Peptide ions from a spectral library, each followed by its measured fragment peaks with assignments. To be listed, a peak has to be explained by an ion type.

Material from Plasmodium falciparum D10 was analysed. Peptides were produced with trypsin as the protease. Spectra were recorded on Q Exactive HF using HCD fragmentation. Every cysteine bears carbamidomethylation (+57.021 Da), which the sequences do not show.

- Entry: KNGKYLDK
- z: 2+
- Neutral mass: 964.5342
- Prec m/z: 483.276
84.081 [59.3] = imm. K-NH3,
86.097 [100.0] = imm. L/I,
87.056 [4.5] = imm. N,
88.040 [9.6] = imm. D,
101.108 [4.3] = a1,
129.102 [63.8] = y1-H2O,
130.086 [35.5] = y1-NH3,
130.104 [3.9] = y1-H2O M+1,
136.076 [34.0] = imm. Y,
147.113 [41.9] = y1,
226.119 [6.9] = b2-NH3,
244.130 [6.7] = y2-H2O,
245.115 [2.8] = y2-NH3,
262.140 [18.8] = y2,
428.263 [10.9] = b4,
563.329 [13.5] = a5,
574.302 [3.6] = b5-NH3,
591.325 [27.2] = b5,
676.414 [18.8] = a6,
704.410 [8.6] = b6,
819.434 [14.8] = b7
$$$$
Est. probability: 0.95